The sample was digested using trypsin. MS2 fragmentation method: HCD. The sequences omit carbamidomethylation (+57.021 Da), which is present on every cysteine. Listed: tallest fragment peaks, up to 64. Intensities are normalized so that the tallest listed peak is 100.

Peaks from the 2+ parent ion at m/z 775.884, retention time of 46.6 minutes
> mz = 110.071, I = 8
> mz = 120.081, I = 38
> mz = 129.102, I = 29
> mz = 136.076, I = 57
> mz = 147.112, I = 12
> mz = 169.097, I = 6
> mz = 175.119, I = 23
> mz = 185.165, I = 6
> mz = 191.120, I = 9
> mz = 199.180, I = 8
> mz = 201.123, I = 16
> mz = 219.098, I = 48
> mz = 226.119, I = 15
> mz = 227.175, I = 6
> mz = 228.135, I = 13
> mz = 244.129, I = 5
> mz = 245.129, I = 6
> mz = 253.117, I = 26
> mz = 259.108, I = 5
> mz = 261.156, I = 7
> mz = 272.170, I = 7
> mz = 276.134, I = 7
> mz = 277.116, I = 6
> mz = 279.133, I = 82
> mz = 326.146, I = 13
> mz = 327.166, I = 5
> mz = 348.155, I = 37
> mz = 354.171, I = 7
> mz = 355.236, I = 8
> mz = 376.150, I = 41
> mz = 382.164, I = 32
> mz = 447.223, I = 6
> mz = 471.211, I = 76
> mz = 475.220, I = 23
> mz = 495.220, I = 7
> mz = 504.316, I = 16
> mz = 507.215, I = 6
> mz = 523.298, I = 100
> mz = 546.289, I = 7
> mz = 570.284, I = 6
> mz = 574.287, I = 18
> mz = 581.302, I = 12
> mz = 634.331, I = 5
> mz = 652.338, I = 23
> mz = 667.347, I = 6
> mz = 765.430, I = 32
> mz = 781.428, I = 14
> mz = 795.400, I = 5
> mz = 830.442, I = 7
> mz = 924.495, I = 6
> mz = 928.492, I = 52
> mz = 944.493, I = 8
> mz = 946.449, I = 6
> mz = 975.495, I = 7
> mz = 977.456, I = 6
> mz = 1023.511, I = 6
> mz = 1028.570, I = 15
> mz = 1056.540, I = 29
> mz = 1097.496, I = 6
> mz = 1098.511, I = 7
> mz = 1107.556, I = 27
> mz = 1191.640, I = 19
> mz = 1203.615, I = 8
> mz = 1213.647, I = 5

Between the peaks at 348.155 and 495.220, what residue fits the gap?
Gap: 147.065 | Match: phenylalanine (F) | Residue mass: 147.068

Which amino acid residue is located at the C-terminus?
It is arginine (R).

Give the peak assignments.
120.081 immonium F, 136.076 immonium Y, 175.119 y1, 191.120 a2, 272.170 y2, 348.155 b3, 495.220 b4, 523.298 y5, 652.338 y6, 765.430 y7, 928.492 y8, 1056.540 y9, 1203.615 y10

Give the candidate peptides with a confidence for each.
  FAEFQYLQ[Deamidated]PGPPR - 0.99

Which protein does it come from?
Cell cycle and apoptosis regulator protein 2 (CCAR2, Q8N163), residues 405 to 417.

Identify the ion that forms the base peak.
m/z 523.298 = y5; the last 5 residues (PGPPR), charge 1+.

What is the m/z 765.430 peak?
m/z 765.430 is identified as y7, representing the last 7 residues (LQPGPPR), charge 1+.